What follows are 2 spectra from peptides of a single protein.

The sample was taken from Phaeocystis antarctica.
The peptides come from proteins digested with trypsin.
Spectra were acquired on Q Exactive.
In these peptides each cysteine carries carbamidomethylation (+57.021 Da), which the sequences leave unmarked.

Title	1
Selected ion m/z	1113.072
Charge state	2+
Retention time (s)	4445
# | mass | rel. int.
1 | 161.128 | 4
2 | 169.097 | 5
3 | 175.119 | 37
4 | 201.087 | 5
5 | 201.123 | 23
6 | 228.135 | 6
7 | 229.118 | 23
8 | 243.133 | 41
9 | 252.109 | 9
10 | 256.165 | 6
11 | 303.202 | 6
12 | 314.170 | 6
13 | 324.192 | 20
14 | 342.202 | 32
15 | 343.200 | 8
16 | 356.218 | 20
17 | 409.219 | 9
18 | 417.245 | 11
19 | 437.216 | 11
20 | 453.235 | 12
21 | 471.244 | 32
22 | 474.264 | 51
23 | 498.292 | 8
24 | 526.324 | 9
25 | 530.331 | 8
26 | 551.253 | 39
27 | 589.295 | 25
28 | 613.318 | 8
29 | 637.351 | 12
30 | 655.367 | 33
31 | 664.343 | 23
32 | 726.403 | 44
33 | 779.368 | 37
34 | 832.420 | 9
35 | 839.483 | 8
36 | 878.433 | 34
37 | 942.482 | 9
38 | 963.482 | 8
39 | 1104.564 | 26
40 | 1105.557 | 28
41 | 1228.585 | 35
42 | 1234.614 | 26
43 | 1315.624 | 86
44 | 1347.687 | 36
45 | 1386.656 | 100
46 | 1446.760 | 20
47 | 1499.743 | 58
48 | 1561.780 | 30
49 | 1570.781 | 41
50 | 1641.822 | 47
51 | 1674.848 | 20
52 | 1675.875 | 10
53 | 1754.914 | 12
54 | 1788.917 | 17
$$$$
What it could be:
1. EVLELAALASNPANKDDAIDR	99%
Annotation: y1 at 175.119 | y4 at 474.264 | y5 at 589.295 | y7 at 832.420 | y11 at 1228.585 | y12 at 1315.624 | y13 at 1386.656 | y14 at 1499.743 | y15 at 1570.781 | y16 at 1641.822 | y17 at 1754.914 | y18²⁺ at 942.482 | b2 at 229.118 | b3 at 342.202 | b4 at 471.244 | b6 at 655.367 | b7 at 726.403 | b8 at 839.483 | b3-H2O at 324.192 | b4-H2O at 453.235 | b6-H2O at 637.351 | a2 at 201.123 | p-NH3²⁺ at 1104.564 | int PA at 169.097 | int LE at 243.133 | int LAA at 256.165 | int ELA at 314.170 | int ALAS at 343.200 | int LEL at 356.218

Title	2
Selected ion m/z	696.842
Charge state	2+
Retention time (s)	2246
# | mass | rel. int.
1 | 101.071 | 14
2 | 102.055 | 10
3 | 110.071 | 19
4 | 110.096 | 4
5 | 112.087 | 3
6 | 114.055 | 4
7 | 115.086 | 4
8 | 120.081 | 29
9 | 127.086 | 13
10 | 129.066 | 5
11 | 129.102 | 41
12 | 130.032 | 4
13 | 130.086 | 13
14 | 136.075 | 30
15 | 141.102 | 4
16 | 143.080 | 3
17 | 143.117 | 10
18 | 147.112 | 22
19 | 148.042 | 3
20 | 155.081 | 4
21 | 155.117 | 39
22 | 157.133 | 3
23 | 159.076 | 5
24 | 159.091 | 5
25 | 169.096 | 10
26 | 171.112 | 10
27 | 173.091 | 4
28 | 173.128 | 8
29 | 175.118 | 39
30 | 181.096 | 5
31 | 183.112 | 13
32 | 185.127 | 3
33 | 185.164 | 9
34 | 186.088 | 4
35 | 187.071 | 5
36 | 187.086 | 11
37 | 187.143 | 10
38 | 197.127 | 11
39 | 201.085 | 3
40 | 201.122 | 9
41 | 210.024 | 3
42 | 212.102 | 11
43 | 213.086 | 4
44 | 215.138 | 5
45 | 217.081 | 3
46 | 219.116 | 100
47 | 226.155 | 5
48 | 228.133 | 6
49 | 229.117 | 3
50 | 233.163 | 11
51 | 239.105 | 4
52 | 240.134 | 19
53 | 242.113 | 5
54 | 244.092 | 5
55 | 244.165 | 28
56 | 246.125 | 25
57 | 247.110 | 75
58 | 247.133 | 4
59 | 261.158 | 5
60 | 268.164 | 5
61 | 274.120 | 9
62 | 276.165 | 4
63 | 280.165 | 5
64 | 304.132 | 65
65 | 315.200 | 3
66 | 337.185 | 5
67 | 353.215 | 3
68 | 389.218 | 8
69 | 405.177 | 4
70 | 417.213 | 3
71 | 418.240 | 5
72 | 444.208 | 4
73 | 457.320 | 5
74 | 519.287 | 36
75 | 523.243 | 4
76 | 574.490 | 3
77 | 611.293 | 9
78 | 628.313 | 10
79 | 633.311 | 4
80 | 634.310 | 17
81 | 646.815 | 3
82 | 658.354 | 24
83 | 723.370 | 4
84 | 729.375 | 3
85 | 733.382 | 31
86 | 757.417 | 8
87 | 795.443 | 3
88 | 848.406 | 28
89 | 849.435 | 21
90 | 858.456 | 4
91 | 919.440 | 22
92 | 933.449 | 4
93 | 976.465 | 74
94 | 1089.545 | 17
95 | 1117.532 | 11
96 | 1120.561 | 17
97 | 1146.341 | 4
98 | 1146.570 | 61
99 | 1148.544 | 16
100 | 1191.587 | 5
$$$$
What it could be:
1. M[Oxidation]VGLGADVDTAATR	99%
Annotation: y1 at 175.118 | y2 at 276.165 | y4 at 418.240 | y5 at 519.287 | y6 at 634.310 | y7 at 733.382 | y8 at 848.406 | y9 at 919.440 | y10 at 976.465 | y11 at 1089.545 | y12 at 1146.570 | b2 at 247.110 | b3 at 304.132 | b4 at 417.213 | b2-CH4SO at 183.112 | b3-CH4SO at 240.134 | b4-CH4SO at 353.215 | a2 at 219.116 | a4 at 389.218 | int GA-CO at 101.071 | int AA-CO at 115.086 | int GA at 129.066 | int AA at 143.080 | int GL-CO at 143.117 | int TA-H2O at 155.081 | int AD-CO at 159.076 | int GL at 171.112 | int TA at 173.091 | int AD at 187.071 | int DT at 217.081 | int GLG at 228.133 | int GAD at 244.092 | imm R-NH3 at 112.087

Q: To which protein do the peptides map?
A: Plasma membrane ATPase (PANT1444_LOCUS19068, A0A7S0I0Q1).

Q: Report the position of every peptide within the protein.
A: EVLELAALASNPANKDDAIDR (354-374), MVGLGADVDTAATR (383-396).

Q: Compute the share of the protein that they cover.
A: Residue count: 35 covered of 894 total (4%).